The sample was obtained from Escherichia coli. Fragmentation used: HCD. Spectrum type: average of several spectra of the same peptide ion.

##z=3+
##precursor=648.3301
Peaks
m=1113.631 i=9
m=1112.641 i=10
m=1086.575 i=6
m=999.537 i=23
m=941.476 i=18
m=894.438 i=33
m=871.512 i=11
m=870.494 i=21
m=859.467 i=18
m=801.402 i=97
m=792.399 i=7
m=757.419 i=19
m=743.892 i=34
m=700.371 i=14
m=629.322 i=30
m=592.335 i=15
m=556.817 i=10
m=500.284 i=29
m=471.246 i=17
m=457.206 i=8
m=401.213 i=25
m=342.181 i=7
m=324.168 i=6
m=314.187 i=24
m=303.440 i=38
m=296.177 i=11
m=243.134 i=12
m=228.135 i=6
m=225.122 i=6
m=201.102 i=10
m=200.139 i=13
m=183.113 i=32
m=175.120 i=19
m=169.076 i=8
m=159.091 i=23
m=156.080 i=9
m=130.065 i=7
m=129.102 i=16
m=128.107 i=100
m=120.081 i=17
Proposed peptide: [Acetyl]-IWDSTDALELKEVPER - almost certain
Formula: C86H135N21O30
Source protein: Dihydrolipoyl dehydrogenase (lpdA, P0A9P0)
Residues: 162-177
Organism: Escherichia coli
Order not shown by the fragments: T5-D6, P14-E15
Fragment matches: 128.11 (a1) | 159.09 (imm. W) | 175.12 (y1) | 225.12 (int(LE-H2O)) | 243.13 (int(LE)) | 314.19 (a2) | 324.17 (b2-H2O) | 342.18 (b2) | 401.21 (y3) | 457.21 (b3) | 500.28 (y4) | 556.82 (y9++) | 592.34 (y10++) | 629.32 (y5) | 700.37 (y12++) | 743.89 (y13++) | 757.42 (y6) | 792.40 (y14-H2O++) | 801.40 (y14++) | 870.49 (y7) | 894.44 (y15++) | 999.54 (y8) | 1112.64 (y9) | 1113.63 (y9 isotope)